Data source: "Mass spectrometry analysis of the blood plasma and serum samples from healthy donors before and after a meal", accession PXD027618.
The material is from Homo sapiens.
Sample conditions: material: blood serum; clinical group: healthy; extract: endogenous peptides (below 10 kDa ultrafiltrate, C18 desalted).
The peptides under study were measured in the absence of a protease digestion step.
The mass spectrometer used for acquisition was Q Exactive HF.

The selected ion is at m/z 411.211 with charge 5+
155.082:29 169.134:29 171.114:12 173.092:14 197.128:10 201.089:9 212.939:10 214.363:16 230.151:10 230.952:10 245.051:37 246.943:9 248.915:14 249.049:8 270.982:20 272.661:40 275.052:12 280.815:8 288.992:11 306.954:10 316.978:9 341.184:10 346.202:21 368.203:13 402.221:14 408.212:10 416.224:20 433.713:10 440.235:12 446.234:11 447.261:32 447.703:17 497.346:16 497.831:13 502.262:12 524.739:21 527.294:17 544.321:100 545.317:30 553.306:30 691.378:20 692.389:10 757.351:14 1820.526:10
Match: TKESSSHHPGIAEFPSRGK, 0.90
Mods: none
Explained intensity: 39%
Backbone bonds with an ion: 8 of 18
Protein: Fibrinogen alpha chain (FGA, P02671)
Protein positions: 557-575
Species: Homo sapiens
Neutral mass: 2051.019 Da
Stretches of unproven order: T1-K2, E3-H7, P9-G10, A12-E13, S16-K19
What each peak is: [(230.151, "b2"), (272.661, "y5^2"), (341.184, "b3-H2O"), (346.202, "y6^2"), (446.234, "y8^2"), (447.261, "y4"), (447.703, "b8^2"), (524.739, "b10^2"), (527.294, "y5-NH3"), (544.321, "y5"), (691.378, "y6"), (757.351, "b7")]